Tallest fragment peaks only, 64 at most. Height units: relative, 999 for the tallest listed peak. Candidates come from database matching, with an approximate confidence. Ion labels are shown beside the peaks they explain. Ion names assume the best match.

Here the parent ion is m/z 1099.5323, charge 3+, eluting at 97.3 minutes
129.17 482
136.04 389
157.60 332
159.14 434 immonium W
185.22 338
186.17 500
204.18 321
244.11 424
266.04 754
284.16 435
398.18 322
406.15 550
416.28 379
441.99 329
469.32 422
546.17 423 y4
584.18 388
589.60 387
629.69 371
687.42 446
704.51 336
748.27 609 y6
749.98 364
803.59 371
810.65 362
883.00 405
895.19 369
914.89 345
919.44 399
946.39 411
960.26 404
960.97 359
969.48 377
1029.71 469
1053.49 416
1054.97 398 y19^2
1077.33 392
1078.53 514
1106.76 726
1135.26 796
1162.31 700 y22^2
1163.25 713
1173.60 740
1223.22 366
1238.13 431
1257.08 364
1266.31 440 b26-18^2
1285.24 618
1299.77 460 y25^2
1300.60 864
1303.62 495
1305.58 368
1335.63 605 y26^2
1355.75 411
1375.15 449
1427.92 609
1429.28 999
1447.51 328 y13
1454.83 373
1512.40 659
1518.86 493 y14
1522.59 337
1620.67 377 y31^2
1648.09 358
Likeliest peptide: GTPSVWACTAGGTFNNITASEISALVSDNREK [90%]
Elemental formula: C140H222N40O50S
From protein: Profilin (pfn1.L, Q3KQ82)
Precursor neutral mass: 3295.575 Da
Order taken from the database: T2-W6, C8-A10, G11-T13, F14-T18, S20-V26, S27-D28, N29-K32

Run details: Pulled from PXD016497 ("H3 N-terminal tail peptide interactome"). The sample under study is from Xenopus laevis. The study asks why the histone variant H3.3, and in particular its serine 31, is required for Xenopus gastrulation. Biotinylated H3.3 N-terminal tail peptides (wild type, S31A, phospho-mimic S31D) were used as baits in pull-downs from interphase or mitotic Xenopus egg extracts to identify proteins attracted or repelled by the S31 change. Sample details: material: egg extract; extract: biotinylated H3.3 N-terminal tail peptide pull-down, streptavidin beads. The proteins underwent trypsin digestion. Instrument: Orbitrap Fusion; fragmentation: HCD. Fragment tolerance: 0.5 m/z.